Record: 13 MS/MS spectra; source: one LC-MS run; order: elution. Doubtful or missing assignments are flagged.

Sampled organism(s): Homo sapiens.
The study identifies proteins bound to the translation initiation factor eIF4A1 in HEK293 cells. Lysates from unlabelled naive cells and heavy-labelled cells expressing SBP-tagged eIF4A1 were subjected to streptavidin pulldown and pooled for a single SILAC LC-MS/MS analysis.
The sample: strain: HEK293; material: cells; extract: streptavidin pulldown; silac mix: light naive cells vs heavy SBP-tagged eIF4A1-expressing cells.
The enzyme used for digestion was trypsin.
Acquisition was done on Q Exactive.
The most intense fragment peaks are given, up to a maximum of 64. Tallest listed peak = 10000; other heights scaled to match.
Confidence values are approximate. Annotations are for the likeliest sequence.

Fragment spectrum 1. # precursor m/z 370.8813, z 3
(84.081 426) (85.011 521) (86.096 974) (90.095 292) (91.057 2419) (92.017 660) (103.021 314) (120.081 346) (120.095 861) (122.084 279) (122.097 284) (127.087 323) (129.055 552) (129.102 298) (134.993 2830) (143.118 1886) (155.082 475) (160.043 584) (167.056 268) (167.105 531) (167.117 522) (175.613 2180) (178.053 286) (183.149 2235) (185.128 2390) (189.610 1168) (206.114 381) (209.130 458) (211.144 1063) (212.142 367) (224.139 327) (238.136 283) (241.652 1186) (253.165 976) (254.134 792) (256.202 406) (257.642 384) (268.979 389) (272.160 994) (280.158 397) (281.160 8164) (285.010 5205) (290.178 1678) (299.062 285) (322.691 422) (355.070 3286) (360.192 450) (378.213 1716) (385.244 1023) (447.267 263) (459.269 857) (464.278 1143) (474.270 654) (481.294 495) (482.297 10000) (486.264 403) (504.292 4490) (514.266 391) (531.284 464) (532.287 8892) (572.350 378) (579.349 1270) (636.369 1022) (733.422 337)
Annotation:
y1 185.128
y2 272.160
y3 385.244
y4 482.297
y4^2 241.652
y5 579.349
y5^2 290.178
y6 636.369
y7 733.422
b2 224.139
b3 281.160
b4 378.213
b4^2 189.610
b5^2 238.136
b6 532.287
y1-H2O 167.117
b6-H2O^2 257.642
a3 253.165
a6 504.292
int(GP-CO) 127.087
int(GP) 155.082
int(PI-CO) 183.149
int(PI) 211.144
imm. L/I 86.096
First choice: R[+10.0083]GGPPGPPISR[+10.0083] (firm, 99%)
Mass error: +1.1 ppm
Source protein: Eukaryotic translation initiation factor 4 gamma 1 (EIF4G1, Q04637)
Organism: Homo sapiens

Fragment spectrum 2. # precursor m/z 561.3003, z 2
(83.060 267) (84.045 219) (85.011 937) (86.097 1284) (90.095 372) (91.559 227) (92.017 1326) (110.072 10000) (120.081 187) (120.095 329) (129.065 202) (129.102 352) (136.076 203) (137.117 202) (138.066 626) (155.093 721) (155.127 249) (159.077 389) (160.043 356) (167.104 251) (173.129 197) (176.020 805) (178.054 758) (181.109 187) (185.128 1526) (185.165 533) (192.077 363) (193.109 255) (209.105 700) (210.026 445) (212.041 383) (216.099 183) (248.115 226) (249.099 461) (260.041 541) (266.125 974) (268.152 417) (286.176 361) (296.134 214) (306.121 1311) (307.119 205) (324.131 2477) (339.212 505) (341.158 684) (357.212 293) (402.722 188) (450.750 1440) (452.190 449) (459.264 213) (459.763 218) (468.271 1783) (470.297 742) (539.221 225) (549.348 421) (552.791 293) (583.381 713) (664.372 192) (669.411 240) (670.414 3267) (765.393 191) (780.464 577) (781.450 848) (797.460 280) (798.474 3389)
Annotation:
y1 185.128
y2 286.176
y3 357.212
y4 470.297
y5 583.381
y6 670.414
y7 798.474
y8^2 468.271
b3 324.131
b4 452.190
b5 539.221
b7 765.393
y7-H2O 780.464
y7-NH3 781.450
y8-H2O^2 459.264
b3-H2O 306.121
a2 159.077
a3 296.134
parent-NH3^2 552.791
int(AH-CO) 181.109
int(AH) 209.105
int(QS) 216.099
int(HQ) 266.125
imm. Q-NH3 84.045
imm. L/I 86.097
imm. H 110.072
y8-H2O^2+i 459.763
First choice: DAHQSLLATR[+10.0083] (firm, 99%)
Mass error: -0.3 ppm
Source protein: Pyruvate carboxylase, mitochondrial (PC, P11498)
Organism: Homo sapiens

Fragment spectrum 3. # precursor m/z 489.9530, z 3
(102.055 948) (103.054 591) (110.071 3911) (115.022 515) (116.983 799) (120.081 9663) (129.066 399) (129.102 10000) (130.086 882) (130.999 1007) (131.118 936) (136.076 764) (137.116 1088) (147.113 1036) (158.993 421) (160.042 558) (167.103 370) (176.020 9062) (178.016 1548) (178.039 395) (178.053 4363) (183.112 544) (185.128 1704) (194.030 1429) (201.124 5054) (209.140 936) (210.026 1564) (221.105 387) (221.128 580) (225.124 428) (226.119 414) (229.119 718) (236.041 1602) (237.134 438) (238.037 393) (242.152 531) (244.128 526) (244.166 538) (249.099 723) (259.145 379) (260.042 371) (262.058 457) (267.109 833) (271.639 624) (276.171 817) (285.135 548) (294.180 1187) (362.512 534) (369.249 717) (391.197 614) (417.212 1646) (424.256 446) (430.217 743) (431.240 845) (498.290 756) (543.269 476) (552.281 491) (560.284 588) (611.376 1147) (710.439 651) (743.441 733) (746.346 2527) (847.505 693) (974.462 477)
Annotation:
y1 185.128
y3 369.249
y4 498.290
y5 611.376
y6 710.439
y7 847.505
y7^2 424.256
b2 242.152
b2-NH3 225.124
imm. E 102.055
imm. H 110.071
First choice: LQNK[+8.0142]EHVIEALR[+10.0083] (fair, 75%) or something unlisted (speculative, 25%)

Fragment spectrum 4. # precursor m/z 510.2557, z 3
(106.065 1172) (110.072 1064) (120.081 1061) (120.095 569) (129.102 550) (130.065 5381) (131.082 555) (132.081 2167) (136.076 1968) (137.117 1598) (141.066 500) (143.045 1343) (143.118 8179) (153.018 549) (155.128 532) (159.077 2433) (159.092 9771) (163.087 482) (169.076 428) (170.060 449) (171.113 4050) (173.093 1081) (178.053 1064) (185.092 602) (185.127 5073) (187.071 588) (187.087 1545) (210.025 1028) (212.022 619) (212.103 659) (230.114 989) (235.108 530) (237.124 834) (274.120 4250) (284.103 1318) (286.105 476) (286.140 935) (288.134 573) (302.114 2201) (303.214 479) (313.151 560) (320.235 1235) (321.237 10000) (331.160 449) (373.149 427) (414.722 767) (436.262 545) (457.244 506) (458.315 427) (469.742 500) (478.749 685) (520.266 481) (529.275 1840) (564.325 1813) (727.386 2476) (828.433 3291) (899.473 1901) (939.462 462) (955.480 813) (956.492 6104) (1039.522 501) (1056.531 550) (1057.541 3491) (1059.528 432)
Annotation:
y1 185.127
y2 321.237
y3 436.262
y4 564.325
y5 727.386
y6 828.433
y6^2 414.722
y7 899.473
y8 956.492
y8^2 478.749
y9 1057.541
y9^2 529.275
b2 171.113
b3 286.140
y8-NH3 939.462
y8-H2O^2 469.742
y9-H2O 1039.522
y9-H2O^2 520.266
a2 143.118
int(TG-CO) 131.082
int(TG-H2O) 141.066
int(TG) 159.077
int(AT) 173.093
int(AD) 187.071
int(TGA-H2O) 212.103
int(TGA) 230.114
int(DW-CO) 274.120
int(WT) 288.134
int(DW) 302.114
int(TGAT) 331.160
int(ADW) 373.149
imm. Y 136.076
imm. W 159.092
First choice: VADWTGATYQDK[+8.0142]R[+10.0083] (firm, 99%)
Mass error: +1.0 ppm
Source protein: Eukaryotic translation initiation factor 3 subunit D (EIF3D, O15371)
Organism: Homo sapiens

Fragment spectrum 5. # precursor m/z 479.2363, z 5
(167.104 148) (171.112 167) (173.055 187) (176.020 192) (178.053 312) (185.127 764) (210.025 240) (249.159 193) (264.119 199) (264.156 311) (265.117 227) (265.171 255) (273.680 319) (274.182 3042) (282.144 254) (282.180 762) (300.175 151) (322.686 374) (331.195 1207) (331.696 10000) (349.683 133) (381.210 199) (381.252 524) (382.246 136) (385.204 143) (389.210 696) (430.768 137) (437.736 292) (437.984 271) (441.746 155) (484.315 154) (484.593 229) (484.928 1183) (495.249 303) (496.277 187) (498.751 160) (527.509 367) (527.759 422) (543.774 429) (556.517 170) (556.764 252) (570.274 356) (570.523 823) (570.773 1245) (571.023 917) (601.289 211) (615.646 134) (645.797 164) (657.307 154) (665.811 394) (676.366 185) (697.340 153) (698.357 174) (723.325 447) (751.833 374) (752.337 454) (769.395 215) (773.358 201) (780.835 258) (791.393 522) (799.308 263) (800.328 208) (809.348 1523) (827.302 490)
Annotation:
y1 185.127
y2 282.180
y3 381.252
y4^2 274.182
y5^2 331.696
y6^2 389.210
y8^2 495.249
y12^3 484.928
b2 171.112
int(GD) 173.055
int(DR[+10.0083]) 282.144
int(DR[+10.0083]V) 381.210
int(PSLR[+10.0083]PD) 676.366
First choice: LGDDEDR[+10.0083]EPSLR[+10.0083]PDDDR[+10.0083]VPR[+10.0083] (good, 90%)
Mass error: +0.8 ppm
Source protein: Eukaryotic translation initiation factor 3 subunit A (EIF3A, Q14152)
Organism: Homo sapiens

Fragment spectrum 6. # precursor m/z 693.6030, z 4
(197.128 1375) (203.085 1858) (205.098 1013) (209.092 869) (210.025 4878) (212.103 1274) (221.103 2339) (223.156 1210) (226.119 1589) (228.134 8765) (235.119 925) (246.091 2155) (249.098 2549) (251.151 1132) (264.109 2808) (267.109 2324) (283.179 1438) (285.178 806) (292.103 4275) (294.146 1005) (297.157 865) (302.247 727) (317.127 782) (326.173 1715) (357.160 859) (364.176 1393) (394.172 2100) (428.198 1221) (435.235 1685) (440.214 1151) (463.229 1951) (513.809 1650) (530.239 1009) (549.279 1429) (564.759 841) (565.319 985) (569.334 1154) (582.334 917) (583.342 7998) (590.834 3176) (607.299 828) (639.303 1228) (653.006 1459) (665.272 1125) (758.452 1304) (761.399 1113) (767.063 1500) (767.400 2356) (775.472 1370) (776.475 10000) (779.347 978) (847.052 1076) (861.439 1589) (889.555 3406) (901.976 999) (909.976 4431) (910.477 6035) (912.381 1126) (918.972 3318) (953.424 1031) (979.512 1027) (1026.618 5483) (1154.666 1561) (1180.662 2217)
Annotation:
y5 583.342
y7 776.475
y8 889.555
y9 1026.618
y9^2 513.809
y10 1154.666
y18^2 979.512
b3 228.134
y7-H2O 758.452
y10-NH3^2 569.334
y17-H2O^2 901.976
b4-H2O 357.160
int(PVE) 326.173
int(NPVE) 440.214
int(PVEH) 463.229
First choice: GVAM[+15.9949]NPVEHPFGGGNHQHIGK[+8.0142]PSTIR[+10.0083] (good, 90%)
Mass error: -0.4 ppm
Source protein: Large ribosomal subunit protein uL2 (RPL8, P62917)
Organism: Homo sapiens

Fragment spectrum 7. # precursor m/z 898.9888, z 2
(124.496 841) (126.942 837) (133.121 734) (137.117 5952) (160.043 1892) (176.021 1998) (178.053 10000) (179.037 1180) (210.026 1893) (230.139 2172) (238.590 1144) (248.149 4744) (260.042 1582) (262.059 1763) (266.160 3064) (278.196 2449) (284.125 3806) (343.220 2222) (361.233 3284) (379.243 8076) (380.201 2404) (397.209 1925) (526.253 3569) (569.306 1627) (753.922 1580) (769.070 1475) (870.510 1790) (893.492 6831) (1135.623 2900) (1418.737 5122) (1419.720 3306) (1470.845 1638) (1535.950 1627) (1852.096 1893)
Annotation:
y5 569.306
y8 893.492
y10 1135.623
y13 1418.737
b2 266.160
b3 379.243
y1-H2O 137.117
y3-NH3 380.201
b2-H2O 248.149
b3-H2O 361.233
int(PGE) 284.125
int(LPGE) 397.209
int(PGELE) 526.253
First choice: EK[+8.0142]LPGELEPVQATQNK[+8.0142] (good, 90%)
Mass error: -1.1 ppm
Source protein: Eukaryotic translation initiation factor 3 subunit G (EIF3G, O75821)
Organism: Homo sapiens

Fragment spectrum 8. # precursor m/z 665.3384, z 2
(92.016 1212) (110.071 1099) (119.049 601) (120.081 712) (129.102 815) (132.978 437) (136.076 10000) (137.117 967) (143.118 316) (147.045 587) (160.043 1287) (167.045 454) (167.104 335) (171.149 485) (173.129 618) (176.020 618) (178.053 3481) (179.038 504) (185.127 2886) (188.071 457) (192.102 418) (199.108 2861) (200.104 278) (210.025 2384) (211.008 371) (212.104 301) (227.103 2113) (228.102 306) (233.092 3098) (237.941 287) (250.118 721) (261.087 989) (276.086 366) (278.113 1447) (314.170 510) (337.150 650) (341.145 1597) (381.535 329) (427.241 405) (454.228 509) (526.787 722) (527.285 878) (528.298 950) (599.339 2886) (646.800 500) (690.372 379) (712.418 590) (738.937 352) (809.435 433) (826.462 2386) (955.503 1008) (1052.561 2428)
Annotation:
y1 185.127
y2 314.170
y4 528.298
y5 599.339
y6 712.418
y7 826.462
y8 955.503
y9 1052.561
y9^2 526.787
b2 278.113
y7-NH3 809.435
b2-NH3 261.087
a2 250.118
int(PE-CO) 199.108
int(NP) 212.104
int(PE) 227.103
int(NPE) 341.145
int(PENL) 454.228
imm. Y 136.076
y9^2+i 527.285
First choice: YNPENLATLER[+10.0083] (firm, 99%)
Mass error: +1.7 ppm
Source protein: Eukaryotic translation initiation factor 3 subunit K (EIF3K, Q9UBQ5)
Organism: Homo sapiens

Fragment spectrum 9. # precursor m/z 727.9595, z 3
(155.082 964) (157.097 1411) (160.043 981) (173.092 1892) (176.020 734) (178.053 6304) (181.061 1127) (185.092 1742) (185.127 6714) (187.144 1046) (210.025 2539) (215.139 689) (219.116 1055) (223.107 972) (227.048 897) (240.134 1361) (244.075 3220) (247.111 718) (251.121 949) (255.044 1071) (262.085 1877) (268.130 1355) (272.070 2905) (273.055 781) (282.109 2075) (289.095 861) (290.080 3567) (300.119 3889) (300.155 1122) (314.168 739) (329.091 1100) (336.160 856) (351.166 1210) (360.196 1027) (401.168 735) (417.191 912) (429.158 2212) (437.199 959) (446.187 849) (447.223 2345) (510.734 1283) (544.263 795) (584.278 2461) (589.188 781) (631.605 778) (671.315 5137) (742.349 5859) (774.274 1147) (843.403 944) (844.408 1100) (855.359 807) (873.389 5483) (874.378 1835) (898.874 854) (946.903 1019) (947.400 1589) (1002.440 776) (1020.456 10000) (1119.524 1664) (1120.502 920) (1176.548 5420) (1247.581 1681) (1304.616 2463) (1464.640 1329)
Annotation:
y1 185.127
y2 300.155
y3 447.223
y4 584.278
y5 671.315
y5^2 336.160
y6 742.349
y7 873.389
y7^2 437.199
y8 1020.456
y8^2 510.734
y9 1119.524
y10 1176.548
y11 1247.581
y12 1304.616
y13 1464.640
y17^2 946.903
y17^3 631.605
b2 290.080
b5 589.188
y8-H2O 1002.440
b2-H2O 272.070
a2 262.085
int(GV) 157.097
int(PS) 185.092
int(PSD-H2O) 282.109
int(C[+57.0215]GA) 289.095
int(PSD) 300.119
int(PSDE) 429.158
y17^2+i 947.400
First choice: EC[+57.0215]PSDEC[+57.0215]GAGVFMASHFDR[+10.0083] (firm, 99%)
Mass error: -1.0 ppm
Source protein: Ubiquitin-ribosomal protein eS31 fusion protein (RPS27A, P62979)
Organism: Homo sapiens

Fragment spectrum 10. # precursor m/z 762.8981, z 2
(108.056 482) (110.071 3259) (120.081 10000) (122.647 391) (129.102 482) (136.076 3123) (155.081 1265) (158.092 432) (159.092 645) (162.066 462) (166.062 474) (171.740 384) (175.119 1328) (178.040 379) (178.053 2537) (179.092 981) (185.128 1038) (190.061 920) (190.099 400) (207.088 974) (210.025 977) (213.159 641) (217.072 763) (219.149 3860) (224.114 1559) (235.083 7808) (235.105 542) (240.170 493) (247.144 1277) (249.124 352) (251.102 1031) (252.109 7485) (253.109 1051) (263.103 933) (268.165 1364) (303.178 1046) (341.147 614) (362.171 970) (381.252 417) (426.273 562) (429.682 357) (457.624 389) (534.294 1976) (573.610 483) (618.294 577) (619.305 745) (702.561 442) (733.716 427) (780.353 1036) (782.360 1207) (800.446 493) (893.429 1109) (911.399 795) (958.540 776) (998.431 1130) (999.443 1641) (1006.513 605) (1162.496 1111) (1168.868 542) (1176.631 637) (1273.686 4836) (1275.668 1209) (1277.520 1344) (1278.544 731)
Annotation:
y1 185.128
y4 534.294
y6 780.353
y7 893.429
y8 1006.513
y10 1176.631
y11 1273.686
b2 252.109
b2-NH3 235.083
a2 224.114
int(PG) 155.081
int(TF) 249.124
int(PGL) 268.165
int(PGLL) 381.252
imm. H 110.071
imm. F 120.081
First choice: NHPGLLLMDTTFR[+10.0083] (firm, 99%)
Mass error: +1.5 ppm
Source protein: Pyruvate carboxylase, mitochondrial (PC, P11498)
Organism: Homo sapiens

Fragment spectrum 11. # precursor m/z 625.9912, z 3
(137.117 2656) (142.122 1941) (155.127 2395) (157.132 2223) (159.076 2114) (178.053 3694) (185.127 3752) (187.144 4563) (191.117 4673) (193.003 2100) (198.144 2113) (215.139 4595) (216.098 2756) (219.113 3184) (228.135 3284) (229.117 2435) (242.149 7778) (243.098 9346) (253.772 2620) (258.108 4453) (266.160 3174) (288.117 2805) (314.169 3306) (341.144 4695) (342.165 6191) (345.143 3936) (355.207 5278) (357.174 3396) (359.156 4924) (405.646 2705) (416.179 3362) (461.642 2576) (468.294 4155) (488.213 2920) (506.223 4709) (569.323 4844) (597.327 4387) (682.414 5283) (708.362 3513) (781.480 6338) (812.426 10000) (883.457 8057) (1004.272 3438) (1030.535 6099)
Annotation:
y1 155.127
y3 355.207
y4 468.294
y5 597.327
y7 812.426
y8 883.457
y9 1030.535
b2 215.139
y1-H2O 137.117
y2-H2O 266.160
y6-NH3 708.362
a2 187.144
int(GEA) 258.108
int(TGE) 288.117
int(ELA) 314.169
int(SQE) 345.143
int(TGEA) 359.156
int(ASQE) 416.179
First choice: ITGEAFVQFASQELAEK[+8.0142] (firm, 99%)
Mass error: +0.7 ppm
Source protein: Heterogeneous nuclear ribonucleoprotein F (HNRNPF, P52597)
Organism: Homo sapiens

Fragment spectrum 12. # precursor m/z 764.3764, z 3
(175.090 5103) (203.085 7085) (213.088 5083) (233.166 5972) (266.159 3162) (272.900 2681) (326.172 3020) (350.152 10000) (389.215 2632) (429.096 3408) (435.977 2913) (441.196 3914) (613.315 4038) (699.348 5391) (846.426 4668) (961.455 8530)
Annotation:
y6 699.348
y7 846.426
y8 961.455
b2 203.085
b3 350.152
y2-NH3 266.159
a2 175.090
int(PD) 213.088
int(PDL) 326.172
int(PDLD) 441.196
First choice: AMFLQPDLDSLVDFSTNNQK[+8.0142] (good, 90%)
Mass error: +1.9 ppm
Source protein: Myb-binding protein 1A (MYBBP1A, Q9BQG0)
Organism: Homo sapiens

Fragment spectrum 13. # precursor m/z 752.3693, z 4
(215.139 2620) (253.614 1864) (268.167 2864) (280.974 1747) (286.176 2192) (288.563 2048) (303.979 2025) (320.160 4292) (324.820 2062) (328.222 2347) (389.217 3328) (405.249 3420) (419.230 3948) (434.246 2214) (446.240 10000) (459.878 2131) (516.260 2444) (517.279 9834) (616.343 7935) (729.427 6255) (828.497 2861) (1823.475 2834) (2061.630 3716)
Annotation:
y3 389.217
y4 446.240
y5 517.279
y6 616.343
y7 729.427
y8 828.497
b2 215.139
b3 286.176
b3-H2O 268.167
int(TAF) 320.160
int(TAFV) 419.230
First choice: ITAFVPNDGC[+57.0215]LNFIEENDEVLVAGFGR[+10.0083] (good, 90%)
Mass error: +0.4 ppm
Source protein: Small ribosomal subunit protein uS12 (RPS23, P62266)
Organism: Homo sapiens